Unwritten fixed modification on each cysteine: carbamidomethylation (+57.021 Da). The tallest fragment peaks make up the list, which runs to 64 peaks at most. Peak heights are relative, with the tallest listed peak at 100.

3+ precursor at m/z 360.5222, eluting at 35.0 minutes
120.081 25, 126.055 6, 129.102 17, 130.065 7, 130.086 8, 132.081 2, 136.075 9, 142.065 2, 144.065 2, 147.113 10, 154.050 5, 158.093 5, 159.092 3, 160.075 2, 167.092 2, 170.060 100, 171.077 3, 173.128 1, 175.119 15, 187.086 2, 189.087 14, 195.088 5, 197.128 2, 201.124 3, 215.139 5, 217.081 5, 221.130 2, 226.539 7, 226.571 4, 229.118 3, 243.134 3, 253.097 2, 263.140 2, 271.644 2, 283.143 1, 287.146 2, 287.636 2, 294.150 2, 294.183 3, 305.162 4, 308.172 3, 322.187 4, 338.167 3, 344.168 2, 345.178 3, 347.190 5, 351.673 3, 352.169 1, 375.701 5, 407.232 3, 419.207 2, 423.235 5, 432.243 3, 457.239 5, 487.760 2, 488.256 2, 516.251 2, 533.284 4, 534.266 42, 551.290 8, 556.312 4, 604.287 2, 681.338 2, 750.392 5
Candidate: SEIGHVYFK
Conf.: 99%
Competing matches: none in contention
PTMs: none | Chemical formula: C51H74N12O14 | Monoisotopic mass: 1078.5447 Da | Error: +0.0 ppm | Intensity explained: 30% | Backbone bonds with an ion: 7 of 8 | Neutral mass: 1078.545 Da | Residues the ladder does not order: S1-E2
Annotated peaks: 120.081 immonium F; 129.102 y1-H2O+; 130.086 y1-NH3+; 136.075 immonium Y; 147.113 y1+; 189.087 a2+; 217.081 b2+; 294.183 y2+; 308.172 internal IGH; 347.190 y5++; 375.701 y6++; 432.243 y7++; 457.239 y3+; 487.760 y8-H2O++; 488.256 y8-NH3++; 556.312 y4+; 750.392 y6+

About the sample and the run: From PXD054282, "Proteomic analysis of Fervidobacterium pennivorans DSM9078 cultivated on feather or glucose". The material is from Fervidobacterium pennivorans DSM 9078. Experimental condition: strain: DSM 9078; genome: CP003260. The proteins had been digested by trypsin. Instrument of acquisition: Orbitrap Exploris 480.